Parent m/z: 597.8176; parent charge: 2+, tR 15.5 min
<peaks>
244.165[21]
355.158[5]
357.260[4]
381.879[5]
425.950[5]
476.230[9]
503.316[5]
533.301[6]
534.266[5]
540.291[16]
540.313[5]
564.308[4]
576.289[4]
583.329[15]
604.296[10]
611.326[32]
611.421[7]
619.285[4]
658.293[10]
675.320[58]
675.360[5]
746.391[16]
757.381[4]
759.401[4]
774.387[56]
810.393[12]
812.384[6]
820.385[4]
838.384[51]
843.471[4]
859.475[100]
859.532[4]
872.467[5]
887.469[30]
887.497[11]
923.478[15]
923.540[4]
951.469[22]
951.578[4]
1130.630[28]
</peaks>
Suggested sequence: RM[Oxidation]TAQAYIPK (prob. 99%)
PTMs: oxidation on M2
Error: -1.7 ppm
Explained intensity: 57%
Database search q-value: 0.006
Measured neutral mass: 1193.621 Da
Residues whose order the peaks leave open: R1-A4, P9-K10
Fragment annotation:
- y2+, 244.165
- b4+, 476.230
- b5-CH4SO+, 540.291
- a5+, 576.289
- b5+, 604.296
- b6-CH4SO+, 611.326
- b6-NH3+, 658.293
- b6+, 675.320
- b7-CH4SO+, 774.387
- a7+, 810.393
- b7-H2O+, 820.385
- b7+, 838.384
- b8-CH4SO+, 887.469
- a8+, 923.478
- b8+, 951.469

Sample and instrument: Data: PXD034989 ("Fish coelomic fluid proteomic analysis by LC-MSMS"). The digest was prepared with trypsin. Instrument for these spectra: timsTOF Pro.